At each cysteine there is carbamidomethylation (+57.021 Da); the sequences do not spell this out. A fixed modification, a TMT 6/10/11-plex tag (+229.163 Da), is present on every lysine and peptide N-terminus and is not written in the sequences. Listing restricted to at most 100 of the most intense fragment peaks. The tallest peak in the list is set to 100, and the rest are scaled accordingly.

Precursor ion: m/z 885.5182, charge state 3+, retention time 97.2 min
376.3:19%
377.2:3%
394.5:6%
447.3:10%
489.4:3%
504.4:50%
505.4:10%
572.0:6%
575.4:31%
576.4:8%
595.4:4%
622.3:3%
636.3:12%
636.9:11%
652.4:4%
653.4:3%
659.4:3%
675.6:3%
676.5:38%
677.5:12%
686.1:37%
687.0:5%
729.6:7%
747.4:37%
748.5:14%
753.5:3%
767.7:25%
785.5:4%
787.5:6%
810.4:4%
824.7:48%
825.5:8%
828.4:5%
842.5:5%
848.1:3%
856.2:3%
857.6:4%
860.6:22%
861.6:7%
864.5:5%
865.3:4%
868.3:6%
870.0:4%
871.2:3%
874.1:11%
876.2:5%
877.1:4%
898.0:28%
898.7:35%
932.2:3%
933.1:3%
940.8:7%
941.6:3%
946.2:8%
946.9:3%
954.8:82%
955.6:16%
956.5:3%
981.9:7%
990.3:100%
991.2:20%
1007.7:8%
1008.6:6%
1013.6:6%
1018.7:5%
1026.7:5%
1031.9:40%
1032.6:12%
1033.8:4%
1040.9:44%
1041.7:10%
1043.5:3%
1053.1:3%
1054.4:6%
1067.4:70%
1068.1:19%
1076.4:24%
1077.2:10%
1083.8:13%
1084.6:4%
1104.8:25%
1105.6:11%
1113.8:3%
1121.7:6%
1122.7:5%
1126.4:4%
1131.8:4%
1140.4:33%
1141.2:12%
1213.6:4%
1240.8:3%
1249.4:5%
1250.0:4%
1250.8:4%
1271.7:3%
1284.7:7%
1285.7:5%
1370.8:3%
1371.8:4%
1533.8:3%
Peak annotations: no assignments
Candidate peptides: not identified

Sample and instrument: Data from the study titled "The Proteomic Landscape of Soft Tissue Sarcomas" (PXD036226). Species of origin: Homo sapiens. FFPE deparaffinisation, heat lysis, FASP trypsin digestion, TMT 11-plex labelling with pooled reference (131C), high-pH reversed-phase fractionation into 10 fractions, nanoLC on C18 50 cm, Orbitrap Fusion Lumos SPS-MS3. Sample details: material: formalin-fixed paraffin-embedded tumour tissue; clinical group: soft tissue sarcoma; mixed: 10 sarcoma patient samples plus pooled reference; fraction: high-pH fraction 04. The sample was digested using trypsin. Fragmentation by CID; spectra measured on Orbitrap Fusion Lumos. Fragment tolerance: 0.5 m/z.